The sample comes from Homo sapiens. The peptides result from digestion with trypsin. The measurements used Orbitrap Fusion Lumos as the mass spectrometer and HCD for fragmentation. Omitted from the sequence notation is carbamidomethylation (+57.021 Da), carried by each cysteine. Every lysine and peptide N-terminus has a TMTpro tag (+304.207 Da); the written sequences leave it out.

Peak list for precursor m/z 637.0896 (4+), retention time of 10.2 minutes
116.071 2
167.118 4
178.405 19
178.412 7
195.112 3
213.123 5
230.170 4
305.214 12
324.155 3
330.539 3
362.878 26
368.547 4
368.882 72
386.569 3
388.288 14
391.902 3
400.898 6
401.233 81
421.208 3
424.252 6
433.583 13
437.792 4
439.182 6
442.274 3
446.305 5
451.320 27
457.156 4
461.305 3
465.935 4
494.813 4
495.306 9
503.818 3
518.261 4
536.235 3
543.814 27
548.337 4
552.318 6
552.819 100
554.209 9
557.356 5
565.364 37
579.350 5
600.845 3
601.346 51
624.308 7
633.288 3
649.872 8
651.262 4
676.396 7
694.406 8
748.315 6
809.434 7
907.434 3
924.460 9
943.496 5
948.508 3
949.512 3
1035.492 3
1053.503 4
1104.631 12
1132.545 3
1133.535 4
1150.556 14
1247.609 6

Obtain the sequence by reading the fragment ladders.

The precursor is at m/z 637.0896, its charge is 4+, and its neutral mass is 2544.329 Da.

y series read C-terminus first; origin at water plus a proton (19.018):
y1 451.320: +432.302 = K(+304.21)
y2 565.364: +114.044 = N
y3 694.406: +129.042 = E
y4 809.434: +115.028 = D
y5 924.460: +115.026 = D
y6 1053.503: +129.043 = E
y7 1150.556: +97.053 = P
y8 1247.609: +97.053 = P
From the last y ion up to MH+: 1297.73 = a gap, left open

b series, read from the N-terminus, starting from a proton (1.007):
b1 442.274: +441.267 = H with the terminal +304.21
b 1104.631: +662.357 = a gap, left open

Given the precursor mass, the b ion at 1104.631 and the y ion at 1247.609 break bonds that are 194.10 apart: possibly P + P

These singly charged ions give only part of the sequence: H[gap 662.357][gap 194.10]PPEDDENK.

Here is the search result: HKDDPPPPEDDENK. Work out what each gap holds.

662.357 = K[+304.2071]DD (calculated 662.356)
194.10 = PP (calculated 194.106)
Calculated mass 2544.328 Da; observed 2544.329 Da.

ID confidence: 0.99
Peak labels:
451.320 → y1
565.364 → y2
694.406 → y3
809.434 → y4
924.460 → y5
1053.503 → y6
1150.556 → y7
1247.609 → y8
624.308 → y8 2+
442.274 → b1
437.792 → b2 2+
495.306 → b3 2+
330.539 → b3 3+
1104.631 → b4
552.819 → b4 2+
368.882 → b4 3+
601.346 → b5 2+
401.233 → b5 3+
649.872 → b6 2+
433.583 → b6 3+
465.935 → b7 3+
548.337 → y2-NH3
676.396 → y3-H2O
907.434 → y5-NH3
1035.492 → y6-H2O
1132.545 → y7-H2O
1133.535 → y7-NH3
543.814 → b4-H2O 2+
167.118 → internal PP-CO
195.112 → internal PP
324.155 → internal PPE
421.208 → internal PPPE
439.182 → internal PPED
457.156 → internal PEDD
518.261 → internal PPPPE
536.235 → internal PPPED
554.209 → internal PPEDD
633.288 → internal PPPPED
651.262 → internal PPPEDD
305.214 → intact tag